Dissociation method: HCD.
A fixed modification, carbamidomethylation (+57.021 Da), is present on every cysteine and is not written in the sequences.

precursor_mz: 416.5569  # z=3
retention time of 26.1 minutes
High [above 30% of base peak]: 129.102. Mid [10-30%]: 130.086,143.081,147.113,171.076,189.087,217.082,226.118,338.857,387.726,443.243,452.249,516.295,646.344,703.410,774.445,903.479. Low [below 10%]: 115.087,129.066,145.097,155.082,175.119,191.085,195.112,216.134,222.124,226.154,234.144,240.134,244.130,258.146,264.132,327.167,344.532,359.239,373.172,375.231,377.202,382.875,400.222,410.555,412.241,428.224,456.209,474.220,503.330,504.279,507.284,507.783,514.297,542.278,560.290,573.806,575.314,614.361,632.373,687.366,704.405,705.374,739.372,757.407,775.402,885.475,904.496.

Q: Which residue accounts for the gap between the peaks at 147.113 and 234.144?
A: The peaks are 87.031 apart, matching serine (S) with residue mass 87.032.

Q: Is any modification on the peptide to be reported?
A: No, none.

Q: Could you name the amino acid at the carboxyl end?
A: Lysine, K.

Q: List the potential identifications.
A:
- TDKEAAERLSK [confident, 99%]

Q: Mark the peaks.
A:
mz,ion
147.11,y1
234.14,y2
503.33,y4
632.37,y5
703.41,y6
774.45,y7
387.73,y7^2+
452.25,y8^2+
516.30,y9^2+
344.53,y9^3+
573.81,y10^2+
382.88,y10^3+
217.08,b2
474.22,b4
373.17,b7^2+
129.10,y1-H2O
130.09,y1-NH3
216.13,y2-H2O
614.36,y5-H2O
885.48,y8-H2O
443.24,y8-H2O^2+
507.28,y9-H2O^2+
507.78,y9-NH3^2+
327.17,b3-H2O
456.21,b4-H2O
542.28,b10-H2O^2+
189.09,a2
410.56,p-H2O^3+
115.09,int AA-CO
143.08,int AA
240.13,int KE-H2O
244.13,int DK
258.15,int KE
400.22,int KEAA
428.22,int AAER